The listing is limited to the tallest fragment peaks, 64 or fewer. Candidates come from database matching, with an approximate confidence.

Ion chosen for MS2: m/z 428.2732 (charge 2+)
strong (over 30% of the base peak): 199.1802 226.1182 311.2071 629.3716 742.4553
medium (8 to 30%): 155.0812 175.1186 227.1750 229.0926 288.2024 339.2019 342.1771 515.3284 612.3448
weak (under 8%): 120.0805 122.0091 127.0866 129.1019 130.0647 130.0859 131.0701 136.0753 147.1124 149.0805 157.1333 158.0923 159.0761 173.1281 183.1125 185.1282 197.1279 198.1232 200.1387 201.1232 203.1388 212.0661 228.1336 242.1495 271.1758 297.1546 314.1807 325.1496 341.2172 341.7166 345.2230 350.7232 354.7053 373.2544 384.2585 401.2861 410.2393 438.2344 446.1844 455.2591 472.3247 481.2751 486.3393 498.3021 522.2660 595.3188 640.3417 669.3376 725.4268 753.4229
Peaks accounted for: 175.1186 is y1 | 288.2024 is y2 | 401.2861 is y3 | 515.3284 is y4 | 629.3716 is y5 | 742.4553 is y6 | 227.1750 is b2 | 341.2172 is b3 | 455.2591 is b4 | 158.0923 is y1-NH3 | 271.1758 is y2-NH3 | 384.2585 is y3-NH3 | 498.3021 is y4-NH3 | 612.3448 is y5-NH3 | 725.4268 is y6-NH3 | 438.2344 is b4-NH3 | 199.1802 is a2 | 200.1387 is internal LN-CO | 228.1336 is internal LN | 229.0926 is internal NN | 342.1771 is internal LNN
Potential peptides:
- LLNNILR, 80%
- LLNNLLR, 15%
I/L variants: identical fragment masses.
Measured neutral mass: 854.532 Da

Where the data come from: Sample source (organism): Marchantia polymorpha. Digestion of the proteins employed trypsin. MS2 spectra: HCD, acquired on Orbitrap Exploris 480.